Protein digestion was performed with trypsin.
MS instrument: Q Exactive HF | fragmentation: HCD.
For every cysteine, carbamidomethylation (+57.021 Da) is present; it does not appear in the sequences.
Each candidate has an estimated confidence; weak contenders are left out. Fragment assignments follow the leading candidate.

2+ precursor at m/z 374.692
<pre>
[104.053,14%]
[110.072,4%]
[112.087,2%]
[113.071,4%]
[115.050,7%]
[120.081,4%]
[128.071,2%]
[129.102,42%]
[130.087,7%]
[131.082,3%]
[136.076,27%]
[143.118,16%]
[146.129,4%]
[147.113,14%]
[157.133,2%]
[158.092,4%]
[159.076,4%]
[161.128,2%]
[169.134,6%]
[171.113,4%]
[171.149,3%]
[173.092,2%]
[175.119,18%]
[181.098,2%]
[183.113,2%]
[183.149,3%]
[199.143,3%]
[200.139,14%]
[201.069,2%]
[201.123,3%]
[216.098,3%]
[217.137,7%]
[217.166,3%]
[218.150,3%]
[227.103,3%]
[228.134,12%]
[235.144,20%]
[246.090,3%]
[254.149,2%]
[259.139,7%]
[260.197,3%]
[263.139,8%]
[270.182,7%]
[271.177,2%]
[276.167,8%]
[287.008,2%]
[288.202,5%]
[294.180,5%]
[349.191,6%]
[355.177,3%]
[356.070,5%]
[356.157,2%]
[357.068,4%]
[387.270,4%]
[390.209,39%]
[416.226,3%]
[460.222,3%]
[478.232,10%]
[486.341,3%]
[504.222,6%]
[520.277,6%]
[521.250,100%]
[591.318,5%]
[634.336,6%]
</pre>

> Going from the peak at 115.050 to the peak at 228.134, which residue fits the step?
They sit 113.084 apart, and that matches leucine or isoleucine (L/I) (residue mass 113.084).

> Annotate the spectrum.
175.119 = y1 +R, 276.167 = y2 +T, 390.209 = y3 +N, 521.250 = y4 +M, 634.336 = y5 +I, 115.050 = b2 +GG, 228.134 = b3 +I, 158.092 = y1-NH3, 259.139 = y2-NH3, 504.222 = y4-NH3, 200.139 = a3, 143.118 = internal-GI-CO, 171.113 = internal-GI, 216.098 = internal-NT, 246.090 = internal-MN, 460.222 = internal-IMNT, 104.053 = immonium M, 112.087 = immonium R-NH3

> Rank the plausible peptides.
GGIMNTR (confident)

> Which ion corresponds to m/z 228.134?
The peak at m/z 228.134 belongs to b3, i.e. the first 3 residues (GGI), charge 1+.

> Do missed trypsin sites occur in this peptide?
None were missed.